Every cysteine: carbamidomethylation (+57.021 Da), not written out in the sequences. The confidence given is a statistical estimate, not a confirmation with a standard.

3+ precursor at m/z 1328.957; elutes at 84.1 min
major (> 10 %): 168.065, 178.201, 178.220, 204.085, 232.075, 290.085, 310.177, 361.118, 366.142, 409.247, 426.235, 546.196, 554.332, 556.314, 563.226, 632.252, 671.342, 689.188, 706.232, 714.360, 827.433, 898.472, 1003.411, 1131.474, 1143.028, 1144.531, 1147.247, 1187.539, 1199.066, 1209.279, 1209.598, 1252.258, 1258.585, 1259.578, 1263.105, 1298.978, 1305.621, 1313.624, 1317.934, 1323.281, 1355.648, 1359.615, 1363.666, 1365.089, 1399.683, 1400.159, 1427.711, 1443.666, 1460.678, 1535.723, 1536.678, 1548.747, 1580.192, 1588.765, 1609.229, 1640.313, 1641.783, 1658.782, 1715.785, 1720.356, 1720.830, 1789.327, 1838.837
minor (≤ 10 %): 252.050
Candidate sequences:
1) CAEGQCPSLQKPSGQLRQEELQTTACEAGVDFVYK | 99%
Modifications: only the fixed ones | Chemical formula: C167H266N48O59S3 | Theoretical neutral mass: 3983.8452 Da | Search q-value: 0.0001 | Protein match: Complement C3 (LOC714514, A0A5F7ZKP5) | Protein positions: 1597-1631 | Organism: Macaca mulatta
Fragment matches: 232.075 is b2; 310.177 is y2; 361.118 is b3; 409.247 is y3; 426.235 is int PSLQ; 546.196 is b5; 554.332 is int PSLQK; 556.314 is y4; 671.342 is y5; 706.232 is b6; 827.433 is y7; 898.472 is y8; 1003.411 is b9; 1131.474 is b10; 1187.539 is y10; 1199.066 is b21²⁺; 1258.585 is y11; 1263.105 is b22²⁺; 1313.624 is b23²⁺; 1323.281 is precursor-NH3³⁺; 1355.648 is b24-NH3²⁺; 1359.615 is y12; 1363.666 is y24²⁺; 1399.683 is b25²⁺; 1427.711 is y25²⁺; 1443.666 is y13-NH3; 1460.678 is y13; 1640.313 is y29²⁺; 1720.356 is y30²⁺

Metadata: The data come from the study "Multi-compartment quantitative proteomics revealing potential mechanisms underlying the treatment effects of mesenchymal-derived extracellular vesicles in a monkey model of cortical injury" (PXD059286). Taxonomy: Macaca mulatta. The sample: material: depleted plasma; health: cortical injury of primary motor cortex; time: 14 days after injury (before second infusion). Protease for the digest: trypsin. Instrument = Orbitrap Fusion Lumos; fragmentation = HCD.